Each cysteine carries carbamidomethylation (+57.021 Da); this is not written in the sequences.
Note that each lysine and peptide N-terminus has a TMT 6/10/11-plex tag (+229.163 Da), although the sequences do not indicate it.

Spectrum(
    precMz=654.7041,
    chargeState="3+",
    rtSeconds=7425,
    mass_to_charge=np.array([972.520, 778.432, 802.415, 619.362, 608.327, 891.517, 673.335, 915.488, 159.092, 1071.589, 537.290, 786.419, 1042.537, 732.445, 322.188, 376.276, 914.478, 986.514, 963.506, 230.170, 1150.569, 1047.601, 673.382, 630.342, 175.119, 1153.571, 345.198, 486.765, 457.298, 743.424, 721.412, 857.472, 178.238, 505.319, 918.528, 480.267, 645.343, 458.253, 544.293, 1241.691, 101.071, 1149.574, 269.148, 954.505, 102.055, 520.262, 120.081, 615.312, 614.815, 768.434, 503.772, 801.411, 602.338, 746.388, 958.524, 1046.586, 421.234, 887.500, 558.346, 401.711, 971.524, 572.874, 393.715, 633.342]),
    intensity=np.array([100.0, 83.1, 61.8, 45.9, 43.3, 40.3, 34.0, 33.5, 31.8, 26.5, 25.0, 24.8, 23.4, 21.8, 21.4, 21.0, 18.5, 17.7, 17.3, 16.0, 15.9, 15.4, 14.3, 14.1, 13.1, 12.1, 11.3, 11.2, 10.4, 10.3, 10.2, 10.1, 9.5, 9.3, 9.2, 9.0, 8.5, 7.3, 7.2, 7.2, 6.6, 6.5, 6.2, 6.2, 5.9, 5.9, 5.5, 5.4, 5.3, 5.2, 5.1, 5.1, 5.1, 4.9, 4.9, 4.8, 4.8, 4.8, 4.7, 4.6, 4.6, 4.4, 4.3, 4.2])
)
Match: NITDELGVLGIAGPHAR
Chance of being right: 99%
Next best: nothing close
Monoisotopic mass: 1961.0897 Da
Precursor error: +0.4 ppm
Cleavages seen: 12 of 16
Neutral mass: 1961.090 Da
Stretches of unproven order: N1-I2, D4-E5, P14-A16
Peak labels: b_7 (972.52), y_8 (778.43), b_5 (802.42), y_6 (608.33), y_9 (891.52), b_8 (1071.59), y_5 (537.29), cleaved tag (230.17), y_11 (1047.60), y_1 (175.12), b_2 (457.30), y_7 (721.41), y_4 (480.27), b_10 (1241.69), y_5++ (269.15), b_7-H2O (954.51), imm. E (102.06), y_5-NH3 (520.26), b_3 (558.35)
Probable second peptide in the scan: EANELQQWINEK (3+), giving y_1 (376.28), y_2 (505.32), b_3 (544.29), y_3 (619.36), b_4 (673.34), y_4 (732.45), b_5 (786.42), b_6 (914.48), y_5 (918.53), b_7 (1042.54), y_6 (1046.59)

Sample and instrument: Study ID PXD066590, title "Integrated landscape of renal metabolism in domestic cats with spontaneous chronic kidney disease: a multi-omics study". The biological source of the sample is Felis catus. Recorded for this sample: material: kidney medulla. Protease for the digest: trypsin. The instrument used was Orbitrap Fusion Lumos.